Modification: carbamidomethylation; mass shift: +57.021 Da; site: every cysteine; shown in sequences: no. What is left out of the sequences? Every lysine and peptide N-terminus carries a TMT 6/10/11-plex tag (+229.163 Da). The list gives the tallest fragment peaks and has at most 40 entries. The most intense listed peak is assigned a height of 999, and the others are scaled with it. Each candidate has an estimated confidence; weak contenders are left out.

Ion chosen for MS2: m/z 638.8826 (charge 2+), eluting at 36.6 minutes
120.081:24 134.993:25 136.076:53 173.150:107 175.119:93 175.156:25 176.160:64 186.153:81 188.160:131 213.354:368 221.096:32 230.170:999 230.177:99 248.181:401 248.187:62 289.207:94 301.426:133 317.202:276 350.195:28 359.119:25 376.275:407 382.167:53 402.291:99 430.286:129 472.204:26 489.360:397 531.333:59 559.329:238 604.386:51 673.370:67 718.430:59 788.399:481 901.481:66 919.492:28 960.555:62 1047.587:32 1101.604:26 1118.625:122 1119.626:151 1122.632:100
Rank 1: VTENDLK [good, 95%]
Modifications: only the fixed ones; Elemental formula: C50[13C]8H99N11[15N]2O18; Monoisotopic mass: 1275.7440 Da; Mass error: +5.2 ppm; Intensity explained: 54%; Bonds covered: 5 of 6; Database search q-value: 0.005; Source protein: Predicted gene 5591 (Gm5591, Q8CDK1); Protein's organism: Mus musculus; Neutral mass: 1275.751 Da
Explained peaks: tag ion = 230.170; internal END = 359.119; y1 = 376.275; a2 = 402.291; b2 = 430.286; internal ENDL = 472.204; y2 = 489.360; a3 = 531.333; b3 = 559.329; y3 = 604.386; b4 = 673.370; y4 = 718.430; b5 = 788.399; b6 = 901.481

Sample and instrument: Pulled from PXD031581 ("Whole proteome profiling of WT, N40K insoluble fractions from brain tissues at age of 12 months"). The biological material was derived from Mus musculus. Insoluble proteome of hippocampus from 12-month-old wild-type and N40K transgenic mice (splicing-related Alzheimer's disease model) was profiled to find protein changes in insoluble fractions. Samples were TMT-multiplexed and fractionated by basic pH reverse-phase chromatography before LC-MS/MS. The sample: run type: fraction series; material: hippocampus; time: 12 months of age; extract: RIPA-insoluble fraction (8 M urea, 2% SDS); tmt mix: wild type and N40K transgenic; fraction: 36. Digestion enzyme: trypsin. Fragment spectra were generated by HCD and measured on Q Exactive HF.